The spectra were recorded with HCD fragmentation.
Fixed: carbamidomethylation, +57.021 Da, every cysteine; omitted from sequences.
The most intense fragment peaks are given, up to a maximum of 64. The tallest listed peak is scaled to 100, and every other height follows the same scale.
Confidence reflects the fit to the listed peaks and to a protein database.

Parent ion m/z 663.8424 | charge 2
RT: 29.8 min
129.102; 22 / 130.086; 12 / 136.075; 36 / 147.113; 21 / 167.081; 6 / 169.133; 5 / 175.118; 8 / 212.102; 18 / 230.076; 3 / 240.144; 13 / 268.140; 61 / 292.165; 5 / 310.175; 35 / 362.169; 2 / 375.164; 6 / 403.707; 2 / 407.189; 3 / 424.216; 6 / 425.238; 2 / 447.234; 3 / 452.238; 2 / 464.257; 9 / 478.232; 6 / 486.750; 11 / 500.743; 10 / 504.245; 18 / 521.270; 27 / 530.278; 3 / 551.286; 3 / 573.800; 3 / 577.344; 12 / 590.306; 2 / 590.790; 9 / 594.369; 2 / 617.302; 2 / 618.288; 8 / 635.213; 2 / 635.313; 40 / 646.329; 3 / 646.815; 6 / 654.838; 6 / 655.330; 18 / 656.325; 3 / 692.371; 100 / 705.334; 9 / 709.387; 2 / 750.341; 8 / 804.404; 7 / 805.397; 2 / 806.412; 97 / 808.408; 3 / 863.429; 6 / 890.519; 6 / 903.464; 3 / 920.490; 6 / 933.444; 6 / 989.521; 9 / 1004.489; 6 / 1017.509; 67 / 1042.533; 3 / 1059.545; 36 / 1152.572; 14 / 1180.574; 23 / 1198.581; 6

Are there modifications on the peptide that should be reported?
Modified: yes (cyclisation to pyroglutamate on the N-terminus).

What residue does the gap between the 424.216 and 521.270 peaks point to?
That is a gap of 97.054, so it matches proline (P) (residue mass 97.053).

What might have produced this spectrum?
(-17.03)-QRPVIDNPNYK, 99%

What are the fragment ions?
  129.10 y1-H2O
  130.09 y1-NH3
  136.08 Imm-Y
  147.11 y1
  212.10 int NP
  230.08 int DN
  240.14 a2
  268.14 b2
  292.17 y2-H2O
  310.18 y2
  375.16 int PNY
  403.71 b7^2+
  407.19 y3-NH3
  424.22 y3
  425.24 int PVID
  447.23 b4-NH3
  452.24 b8^2+
  464.26 b4
  500.74 b9-NH3^2+
  504.25 y4-NH3
  521.27 y4
  530.28 y9^2+
  577.34 b5
  590.79 b10^2+
  618.29 y5-NH3
  635.31 y5
  654.84 parent-H2O^2+
  655.33 parent-NH3^2+
  692.37 b6
  750.34 y6
  806.41 b7
  863.43 y7
  903.46 b8
  989.52 a9
  1017.51 b9
  1059.55 y9
  1152.57 a10
  1180.57 b10

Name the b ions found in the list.
b2, b4, b5, b6, b7, b8, b9 and b10.